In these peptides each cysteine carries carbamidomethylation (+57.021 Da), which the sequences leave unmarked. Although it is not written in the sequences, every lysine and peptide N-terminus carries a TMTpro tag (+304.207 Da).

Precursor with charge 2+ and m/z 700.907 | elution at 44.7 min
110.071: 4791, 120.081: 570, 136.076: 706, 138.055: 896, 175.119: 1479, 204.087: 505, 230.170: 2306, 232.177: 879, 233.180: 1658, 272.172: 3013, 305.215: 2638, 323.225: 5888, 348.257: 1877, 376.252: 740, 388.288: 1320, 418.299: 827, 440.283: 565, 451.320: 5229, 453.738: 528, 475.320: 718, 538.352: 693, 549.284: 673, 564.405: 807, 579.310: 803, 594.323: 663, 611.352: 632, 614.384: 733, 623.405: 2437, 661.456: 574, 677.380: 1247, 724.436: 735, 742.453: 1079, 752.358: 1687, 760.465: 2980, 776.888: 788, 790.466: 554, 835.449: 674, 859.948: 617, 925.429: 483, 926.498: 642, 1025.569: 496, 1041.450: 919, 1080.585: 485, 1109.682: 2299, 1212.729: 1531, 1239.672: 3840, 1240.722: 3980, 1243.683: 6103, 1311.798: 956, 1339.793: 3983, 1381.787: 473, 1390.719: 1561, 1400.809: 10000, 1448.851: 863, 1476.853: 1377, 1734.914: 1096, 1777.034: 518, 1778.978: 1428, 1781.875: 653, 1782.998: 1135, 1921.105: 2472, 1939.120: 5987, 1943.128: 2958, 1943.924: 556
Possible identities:
1. AVSDICK (prob. 90%)
Formula: C48[13C]14H107N11[15N]4O18S; Calculated mass: 1399.7990 Da; Intensity explained: 23%; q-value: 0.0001; Protein match: FERM domain containing kindlin 2 (Fermt2, A0A8I6G699); Taxon: Rattus norvegicus; Measured neutral mass: 1399.799 Da
Fragment ions: 305.22 = intact tag, 348.26 = a1, 376.25 = b1, 451.32 = y1, 475.32 = b2, 594.32 = y2-NH3, 611.35 = y2, 677.38 = b4, 724.44 = y3, 790.47 = b5, 926.50 = y5, 1025.57 = y6, 1400.81 = precursor

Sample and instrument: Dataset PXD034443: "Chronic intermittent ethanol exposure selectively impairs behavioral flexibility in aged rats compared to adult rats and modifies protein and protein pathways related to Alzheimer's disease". The biological source of the sample is Rattus norvegicus. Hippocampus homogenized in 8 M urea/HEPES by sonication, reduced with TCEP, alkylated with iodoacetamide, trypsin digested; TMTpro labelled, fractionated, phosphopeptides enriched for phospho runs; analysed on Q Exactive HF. The sample: material: hippocampus; time: aged (70 weeks old at start); tmt mix: ethanol gavage and water gavage rats; fraction: 3. The protease here was trypsin. Note that the instrument was Q Exactive HF.